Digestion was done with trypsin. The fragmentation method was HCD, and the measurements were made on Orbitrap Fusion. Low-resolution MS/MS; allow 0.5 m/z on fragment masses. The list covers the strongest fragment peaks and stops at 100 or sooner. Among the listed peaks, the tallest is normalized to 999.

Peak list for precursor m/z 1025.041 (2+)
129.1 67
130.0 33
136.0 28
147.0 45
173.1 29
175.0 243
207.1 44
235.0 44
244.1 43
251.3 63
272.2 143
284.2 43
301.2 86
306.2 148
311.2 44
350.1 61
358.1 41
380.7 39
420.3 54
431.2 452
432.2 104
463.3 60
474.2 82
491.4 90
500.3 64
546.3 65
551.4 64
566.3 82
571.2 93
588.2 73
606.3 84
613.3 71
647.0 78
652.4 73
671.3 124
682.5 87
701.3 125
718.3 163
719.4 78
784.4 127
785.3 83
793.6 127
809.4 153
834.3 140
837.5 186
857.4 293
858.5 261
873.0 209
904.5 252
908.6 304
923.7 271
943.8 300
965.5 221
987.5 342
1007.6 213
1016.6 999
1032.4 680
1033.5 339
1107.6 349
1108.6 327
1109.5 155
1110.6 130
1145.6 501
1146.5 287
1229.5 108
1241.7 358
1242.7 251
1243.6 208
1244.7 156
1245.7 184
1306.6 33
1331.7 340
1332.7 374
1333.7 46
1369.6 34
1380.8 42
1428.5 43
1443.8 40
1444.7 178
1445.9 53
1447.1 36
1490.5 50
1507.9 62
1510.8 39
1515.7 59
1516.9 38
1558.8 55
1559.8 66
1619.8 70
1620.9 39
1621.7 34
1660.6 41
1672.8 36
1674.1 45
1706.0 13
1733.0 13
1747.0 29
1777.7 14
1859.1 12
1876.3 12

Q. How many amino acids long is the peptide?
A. 19 residues in total.

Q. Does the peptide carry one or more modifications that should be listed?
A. No modifications to list.

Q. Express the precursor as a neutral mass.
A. Neutral mass: 2048.067 Da; formula: (m/z − 1.00728) × 2.

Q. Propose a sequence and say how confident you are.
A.
1) YAAANNLSVIGATKEDKQR	confident, 99%

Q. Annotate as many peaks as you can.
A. y1 at 175.0 | a2 at 207.1 | b2 at 235.0 | b3 at 306.2 | y3 at 431.2 | y3+i at 432.2 | a5 at 463.3 | b5-17 at 474.2 | b5 at 491.4 | y4 at 546.3 | b6-17 at 588.2 | b7-17 at 701.3 | b7 at 718.3 | b7+i at 719.4 | y7 or b9 at 904.5 | y18^2 at 943.8 | y9 at 1032.4 | y9+i at 1033.5 | y10 at 1145.6 | y10+i at 1146.5 | b13-17 at 1229.5 | y12 at 1331.7 | y13 at 1444.7 | y13+i at 1445.9 | y14 at 1558.8 | y14+i at 1559.8 | y15 at 1672.8 | b17 at 1747.0

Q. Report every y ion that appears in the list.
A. y1, y3, y4, y9, y10, y12, y13, y14, y15 and y18.

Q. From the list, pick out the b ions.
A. b2, b3, b5, b7 and b17.